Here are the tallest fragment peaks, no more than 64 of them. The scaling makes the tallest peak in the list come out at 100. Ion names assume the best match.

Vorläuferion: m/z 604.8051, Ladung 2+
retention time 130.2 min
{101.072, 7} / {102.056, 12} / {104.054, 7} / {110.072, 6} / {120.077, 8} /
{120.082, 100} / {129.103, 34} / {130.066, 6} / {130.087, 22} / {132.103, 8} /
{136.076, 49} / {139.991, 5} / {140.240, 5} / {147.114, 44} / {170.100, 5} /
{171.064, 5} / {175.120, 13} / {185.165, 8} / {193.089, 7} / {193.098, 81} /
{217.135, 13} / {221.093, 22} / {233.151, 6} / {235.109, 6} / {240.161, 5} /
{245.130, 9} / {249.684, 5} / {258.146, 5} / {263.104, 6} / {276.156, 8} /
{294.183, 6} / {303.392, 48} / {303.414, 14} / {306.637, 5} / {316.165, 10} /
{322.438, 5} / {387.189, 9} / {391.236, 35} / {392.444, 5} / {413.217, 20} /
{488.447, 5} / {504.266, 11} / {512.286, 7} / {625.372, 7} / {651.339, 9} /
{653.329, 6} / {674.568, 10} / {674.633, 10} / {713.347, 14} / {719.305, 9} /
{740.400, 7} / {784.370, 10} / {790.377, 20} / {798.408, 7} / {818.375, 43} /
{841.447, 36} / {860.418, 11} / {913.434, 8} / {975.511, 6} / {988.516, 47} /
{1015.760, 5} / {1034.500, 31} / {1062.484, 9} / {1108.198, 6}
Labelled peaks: 120.082: imm F, 193.098: a2, 136.076: imm Y, 988.516: y8, 147.114: y1, 818.375: b7, 841.447: y7, 391.236: y3, 129.103: y1-H2O, 130.087: y1-NH3, 221.093: b2, 790.377: a7, 217.135: int(PF-CO), 245.130: int(PF), 719.305: b6, 740.400: y6, 294.183: y2
Candidates: {"GYFTDLVPFK, carrying a sodium ion in place of a proton (+21.982 Da) at an undetermined site": 0.90}
Precursor neutral mass: 1207.596 Da

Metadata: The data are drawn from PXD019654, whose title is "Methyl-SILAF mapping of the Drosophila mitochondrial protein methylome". The sample was prepared from Drosophila melanogaster. Proteolysis: trypsin. The data were collected using HCD fragmentation.